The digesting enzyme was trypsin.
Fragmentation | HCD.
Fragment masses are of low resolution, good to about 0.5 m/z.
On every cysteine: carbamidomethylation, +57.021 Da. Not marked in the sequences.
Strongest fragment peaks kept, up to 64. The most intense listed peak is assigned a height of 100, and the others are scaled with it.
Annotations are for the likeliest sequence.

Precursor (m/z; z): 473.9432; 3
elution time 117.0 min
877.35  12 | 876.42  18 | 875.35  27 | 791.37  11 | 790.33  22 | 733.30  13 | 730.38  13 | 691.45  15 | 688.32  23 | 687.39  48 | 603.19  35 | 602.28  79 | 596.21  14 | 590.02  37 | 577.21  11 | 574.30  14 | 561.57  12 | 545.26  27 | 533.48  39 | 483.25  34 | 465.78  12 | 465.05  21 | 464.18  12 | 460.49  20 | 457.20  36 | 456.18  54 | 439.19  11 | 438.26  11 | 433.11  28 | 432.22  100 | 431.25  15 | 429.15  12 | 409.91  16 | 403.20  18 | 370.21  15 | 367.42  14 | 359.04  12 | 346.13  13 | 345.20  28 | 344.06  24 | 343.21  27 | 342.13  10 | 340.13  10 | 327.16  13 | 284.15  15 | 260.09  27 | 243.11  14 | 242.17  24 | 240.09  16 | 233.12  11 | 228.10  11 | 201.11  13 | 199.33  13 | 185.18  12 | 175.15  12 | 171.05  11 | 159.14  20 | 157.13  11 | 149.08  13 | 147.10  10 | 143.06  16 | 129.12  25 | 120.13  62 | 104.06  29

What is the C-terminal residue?
Residue: arginine (R).

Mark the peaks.
104.06  imm M
120.13  imm F
129.12  b3^2
175.15  y1
240.09  b3-17
242.17  b5^2
327.16  y3-18
345.20  y3
367.42  y7^2
370.21  b4
409.91  b8^2
432.22  y4
433.11  y4 isotope
438.26  b9^2
483.25  b5
545.26  y5
602.28  y6
603.19  y6 isotope
687.39  b7
688.32  b7 isotope
733.30  y7
790.33  y8
791.37  y8 isotope
875.35  b9
876.42  b9 isotope

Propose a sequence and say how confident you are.
KAGLLFGMGLSGIR, probability 99%

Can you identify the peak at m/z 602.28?
The peak at m/z 602.28 belongs to y6, i.e. the last 6 residues (GLSGIR), charge 1+.

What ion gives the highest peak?
m/z 432.22 is identified as y4, representing the last 4 residues (SGIR), charge 1+.